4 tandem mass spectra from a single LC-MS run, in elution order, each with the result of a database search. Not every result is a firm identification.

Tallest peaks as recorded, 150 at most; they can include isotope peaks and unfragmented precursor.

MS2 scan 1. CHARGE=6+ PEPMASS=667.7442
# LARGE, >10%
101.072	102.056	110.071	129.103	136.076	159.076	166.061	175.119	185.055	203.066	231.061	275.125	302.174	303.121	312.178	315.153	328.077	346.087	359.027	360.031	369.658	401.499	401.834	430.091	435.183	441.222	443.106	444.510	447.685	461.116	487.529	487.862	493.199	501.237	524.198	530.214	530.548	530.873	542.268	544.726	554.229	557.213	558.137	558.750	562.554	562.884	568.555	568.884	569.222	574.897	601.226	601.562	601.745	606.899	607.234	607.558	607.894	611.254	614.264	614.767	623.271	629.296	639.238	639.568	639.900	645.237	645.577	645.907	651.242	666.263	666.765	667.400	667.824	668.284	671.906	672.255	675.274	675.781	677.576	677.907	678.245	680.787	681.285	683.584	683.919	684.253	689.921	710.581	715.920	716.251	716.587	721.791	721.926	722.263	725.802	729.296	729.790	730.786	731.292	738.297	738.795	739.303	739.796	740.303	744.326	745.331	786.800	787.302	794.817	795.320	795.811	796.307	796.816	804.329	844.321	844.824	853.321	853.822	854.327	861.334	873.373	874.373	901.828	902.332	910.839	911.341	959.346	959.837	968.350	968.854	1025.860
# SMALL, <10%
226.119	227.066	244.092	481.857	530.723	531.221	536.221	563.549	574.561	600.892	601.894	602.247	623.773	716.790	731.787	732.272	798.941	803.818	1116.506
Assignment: [+27.9949]-HHTQDHQGHNEEQDDDDDDDDDDEDKEDSTEHR 0.70; else HHT[+27.9949]QDHQGHNEEQDDDDDDDDDDEDKEDSTEHR 0.05; else another sequence or form 0.25
Matched peaks (top candidate):
| m/z | ion |
|---|---|
| 101.072 | immonium Q |
| 102.056 | immonium E |
| 110.071 | immonium H |
| 166.061 | b1 |
| 175.119 | y1 |
| 185.055 | int DS-H2O |
| 203.066 | int DS |
| 231.061 | int DD |
| 244.092 | int QD |
| 275.125 | a2 |
| 303.121 | b2 |
| 312.178 | y2 |
| 315.153 | y5++ |
| 346.087 | int DDD |
| 441.222 | y3 |
| 447.685 | b7-H2O++ |
| 461.116 | int DDDD |
| 501.237 | y8++ |
| 530.873 | y13+++ |
| 536.221 | b13+++ |
| 542.268 | y4 |
| 544.726 | b9-H2O++ |
| 558.750 | y9++ |
| 574.561 | b14+++ |
| 574.897 | b14+++ iso1 |
| 601.745 | b10-H2O++ |
| 602.247 | b10-H2O++ iso1 |
| 607.558 | y15+++ |
| 607.894 | y15+++ iso1 |
| 614.264 | y10-H2O++ |
| 614.767 | y10-H2O++ iso1 |
| 623.271 | y10++ |
| 623.773 | y10++ iso1 |
| 629.296 | y5 |
| 651.242 | b16+++ |
| 675.274 | b11++ |
| 675.781 | b11++ iso1 |
| 680.787 | y11++ |
| 681.285 | y11++ iso1 |
| 729.296 | y12-H2O++ |
| 730.786 | b12-H2O++ |
| 731.292 | b12-H2O++ iso1 |
| 731.787 | b12-H2O++ iso2 |
| 738.297 | y12++ |
| 738.795 | y12++ iso1 |
| 739.303 | y12++ iso2 |
| 744.326 | y6 |
| 745.331 | y6 iso1 |
| 786.800 | y13-H2O++ |
| 787.302 | y13-NH3++ |
| 794.817 | b13-H2O++ |
| 795.320 | b13-H2O++ iso1 |
| 795.811 | y13++ |
| 796.307 | y13++ iso1 |
| 803.818 | b13++ |
| 844.321 | y14-H2O++ |
| 844.824 | y14-H2O++ iso1 |
| 853.321 | y14++ |
| 853.822 | y14++ iso1 |
| 854.327 | y14++ iso2 |
| 861.334 | b14++ |
| 873.373 | y7 |
| 874.373 | y7 iso1 |
| 901.828 | y15-H2O++ |
| 902.332 | y15-NH3++ |
| 910.839 | y15++ |
| 911.341 | y15++ iso1 |
| 959.346 | y16-H2O++ |
| 968.350 | y16++ |
| 968.854 | y16++ iso1 |
| 1025.860 | y17++ |
| 1116.506 | y9 |

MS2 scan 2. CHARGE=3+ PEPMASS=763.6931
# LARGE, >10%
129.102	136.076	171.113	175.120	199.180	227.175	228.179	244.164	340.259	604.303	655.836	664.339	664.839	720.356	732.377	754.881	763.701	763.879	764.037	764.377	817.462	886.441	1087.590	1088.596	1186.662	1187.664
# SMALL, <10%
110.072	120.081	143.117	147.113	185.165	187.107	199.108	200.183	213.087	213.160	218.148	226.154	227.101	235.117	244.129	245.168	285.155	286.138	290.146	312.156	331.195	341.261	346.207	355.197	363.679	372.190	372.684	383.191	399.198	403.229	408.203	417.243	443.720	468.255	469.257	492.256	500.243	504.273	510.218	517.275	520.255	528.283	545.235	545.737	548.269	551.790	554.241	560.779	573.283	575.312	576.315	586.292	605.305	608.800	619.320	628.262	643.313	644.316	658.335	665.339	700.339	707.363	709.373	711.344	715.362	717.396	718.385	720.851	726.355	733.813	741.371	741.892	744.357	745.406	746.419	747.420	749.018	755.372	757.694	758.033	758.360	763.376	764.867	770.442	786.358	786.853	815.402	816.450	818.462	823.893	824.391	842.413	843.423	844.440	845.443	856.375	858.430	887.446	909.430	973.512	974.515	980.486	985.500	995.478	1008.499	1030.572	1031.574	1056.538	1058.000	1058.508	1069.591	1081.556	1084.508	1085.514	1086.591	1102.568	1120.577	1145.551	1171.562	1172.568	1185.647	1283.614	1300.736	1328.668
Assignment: RGTGGVDTAAVADVYDISNIDR, carrying an aluminium ion in place of three protons (+23.958 Da) at an undetermined site 0.90
Matched peaks:
| m/z | ion |
|---|---|
| 136.076 | immonium Y |
| 175.120 | y1 |
| 244.129 | int TAA |
| 286.138 | int VAD |
| 290.146 | y2 |
| 363.679 | b8-H2O++ |
| 372.684 | b8++ |
| 399.198 | b9-H2O++ |
| 403.229 | y3 |
| 408.203 | b9++ |
| 443.720 | b10++ |
| 500.243 | y4-NH3 |
| 510.218 | y8++ |
| 517.275 | y4 |
| 520.255 | b12-NH3++ |
| 528.283 | b6 |
| 586.292 | b13++ |
| 604.303 | y5 |
| 605.305 | y5 iso1 |
| 643.313 | b7 |
| 644.316 | b7 iso1 |
| 717.396 | y6 |
| 726.355 | b8-H2O |
| 744.357 | b8 |
| 757.694 | precursor-H2O+++ |
| 758.033 | precursor-NH3+++ |
| 786.853 | b16++ |
| 815.402 | b9 |
| 823.893 | y15++ |
| 824.391 | y15++ iso1 |
| 856.375 | y7 |
| 886.441 | b10 |
| 887.446 | b10 iso1 |
| 985.500 | b11 |
| 1056.538 | b12 |
| 1058.000 | b21++ |
| 1058.508 | b21++ iso1 |
| 1171.562 | b13 |
| 1172.568 | b13 iso1 |

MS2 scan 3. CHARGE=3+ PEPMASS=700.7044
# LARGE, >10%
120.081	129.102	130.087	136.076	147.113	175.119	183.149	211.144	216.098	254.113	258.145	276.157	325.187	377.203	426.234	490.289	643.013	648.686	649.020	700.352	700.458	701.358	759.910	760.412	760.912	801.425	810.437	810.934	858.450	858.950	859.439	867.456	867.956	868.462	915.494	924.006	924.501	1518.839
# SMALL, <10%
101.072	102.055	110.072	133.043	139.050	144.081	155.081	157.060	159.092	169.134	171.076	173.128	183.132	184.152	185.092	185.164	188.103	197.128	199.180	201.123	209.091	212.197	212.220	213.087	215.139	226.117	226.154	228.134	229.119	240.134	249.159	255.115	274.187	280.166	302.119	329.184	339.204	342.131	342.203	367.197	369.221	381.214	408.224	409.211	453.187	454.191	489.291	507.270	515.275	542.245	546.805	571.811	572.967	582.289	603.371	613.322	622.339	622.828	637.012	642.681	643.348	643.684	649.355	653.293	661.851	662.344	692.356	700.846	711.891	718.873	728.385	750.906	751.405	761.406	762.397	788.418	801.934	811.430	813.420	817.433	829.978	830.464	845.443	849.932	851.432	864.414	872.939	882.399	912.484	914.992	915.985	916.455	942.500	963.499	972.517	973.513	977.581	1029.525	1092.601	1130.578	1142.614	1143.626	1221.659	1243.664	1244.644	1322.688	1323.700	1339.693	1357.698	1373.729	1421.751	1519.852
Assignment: [+27.9949]-GAPLNTPVTEDRFAILTEK 0.85; else another sequence or form 0.15
Modified residues: formylation on the N-terminus; Bonds covered: 15 of 18
Matched peaks:
| m/z | ion |
|---|---|
| 102.055 | immonium E |
| 120.081 | immonium F |
| 129.102 | y1-H2O |
| 130.087 | y1-NH3 |
| 139.050 | b2-H2O |
| 147.113 | y1 |
| 157.060 | b2 |
| 169.134 | int PV-CO |
| 173.128 | int VT-CO |
| 183.149 | int PL-CO |
| 184.152 | int PL-CO iso1 |
| 188.103 | int NT-CO |
| 197.128 | int PV |
| 201.123 | int VT |
| 211.144 | int PL |
| 215.139 | int LT |
| 216.098 | int NT |
| 226.117 | a3 |
| 228.134 | int LN |
| 254.113 | b3 |
| 255.115 | b3 iso1 |
| 258.145 | y2-H2O |
| 276.157 | y2 |
| 325.187 | int PLN |
| 329.184 | int LNT |
| 339.204 | a4 |
| 367.197 | b4 |
| 377.203 | y3 |
| 426.234 | int PLNT |
| 489.291 | y8++ |
| 490.289 | y4 |
| 542.245 | int PVTED |
| 546.805 | y9++ |
| 582.289 | b6 |
| 603.371 | y5 |
| 648.686 | y17+++ |
| 649.020 | y17+++ iso1 |
| 649.355 | y17+++ iso2 |
| 661.851 | y11++ |
| 750.906 | y13-H2O++ |
| 751.405 | y13-H2O++ iso1 |
| 759.910 | y13++ |
| 760.412 | y13++ iso1 |
| 760.912 | y13++ iso2 |
| 801.425 | y14-H2O++ |
| 801.934 | y14-H2O++ iso1 |
| 810.437 | y14++ |
| 810.934 | y14++ iso1 |
| 811.430 | y14++ iso2 |
| 858.450 | y15-H2O++ |
| 858.950 | y15-NH3++ |
| 867.456 | y15++ |
| 867.956 | y15++ iso1 |
| 868.462 | y15++ iso2 |
| 914.992 | y16-H2O++ |
| 915.494 | y16-NH3++ |
| 924.006 | y16++ |
| 924.501 | y16++ iso1 |
| 972.517 | y17++ |
| 977.581 | y8 |
| 1092.601 | y9 |
| 1221.659 | y10 |
| 1322.688 | y11 |
| 1323.700 | y11 iso1 |
| 1421.751 | y12 |
| 1518.839 | y13 |
| 1519.852 | y13 iso1 |

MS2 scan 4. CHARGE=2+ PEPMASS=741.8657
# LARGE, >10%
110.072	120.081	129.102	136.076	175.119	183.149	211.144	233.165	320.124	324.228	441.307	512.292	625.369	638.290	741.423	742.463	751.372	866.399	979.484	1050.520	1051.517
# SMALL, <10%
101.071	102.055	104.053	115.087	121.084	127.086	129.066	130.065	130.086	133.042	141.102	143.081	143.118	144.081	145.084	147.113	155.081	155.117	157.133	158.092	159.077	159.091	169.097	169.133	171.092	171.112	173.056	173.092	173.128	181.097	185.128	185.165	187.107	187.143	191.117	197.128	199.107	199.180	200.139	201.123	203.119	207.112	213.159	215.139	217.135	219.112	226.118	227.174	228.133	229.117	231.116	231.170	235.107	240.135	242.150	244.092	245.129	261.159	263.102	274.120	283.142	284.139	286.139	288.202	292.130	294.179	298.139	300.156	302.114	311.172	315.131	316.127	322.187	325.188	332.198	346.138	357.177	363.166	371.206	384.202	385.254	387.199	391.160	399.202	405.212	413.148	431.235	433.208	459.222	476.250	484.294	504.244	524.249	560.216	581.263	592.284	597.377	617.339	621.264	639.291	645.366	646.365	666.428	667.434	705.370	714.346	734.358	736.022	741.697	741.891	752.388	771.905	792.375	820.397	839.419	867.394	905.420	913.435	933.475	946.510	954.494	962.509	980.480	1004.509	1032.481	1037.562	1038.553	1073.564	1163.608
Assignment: GDFIALDLGGSS[+27.9949]FR 0.45; else GDFIALDLGGS[+27.9949]SFR 0.40
Matched peaks (top candidate):
| m/z | ion |
|---|---|
| 120.081 | immonium F |
| 121.084 | immonium F iso1 |
| 143.118 | int LG-CO |
| 157.133 | int IA-CO |
| 158.092 | y1-NH3 |
| 171.112 | int LG |
| 173.056 | b2 |
| 175.119 | y1 |
| 185.128 | int IA |
| 201.123 | int LD-CO |
| 228.133 | int LGG |
| 229.117 | int LD |
| 233.165 | int FI-CO |
| 235.107 | int DF-CO |
| 261.159 | int FI |
| 263.102 | int DF |
| 286.139 | int DLG |
| 292.130 | a3 |
| 300.156 | int ALD |
| 302.114 | b3-H2O |
| 320.124 | b3 |
| 322.187 | y2 |
| 332.198 | int FIA |
| 405.212 | a4 |
| 433.208 | b4 |
| 476.250 | a5 |
| 504.244 | b5 |
| 524.249 | y4 |
| 581.263 | y5 |
| 621.264 | y6-NH3 |
| 638.290 | y6 |
| 639.291 | y6 iso1 |
| 714.346 | b7-H2O |
| 751.372 | y7 |
| 866.399 | y8 |
| 979.484 | y9 |
| 980.480 | y9 iso1 |
| 1050.520 | y10 |
| 1051.517 | y10 iso1 |
| 1163.608 | y11 |

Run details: Material from Mus musculus was analysed. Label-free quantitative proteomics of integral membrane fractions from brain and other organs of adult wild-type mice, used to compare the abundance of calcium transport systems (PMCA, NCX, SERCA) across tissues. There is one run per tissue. Sample details: genotype: wild type; material: heart; extract: integral membrane fraction (carbonate-extracted); time: adult. Proteolysis: trypsin.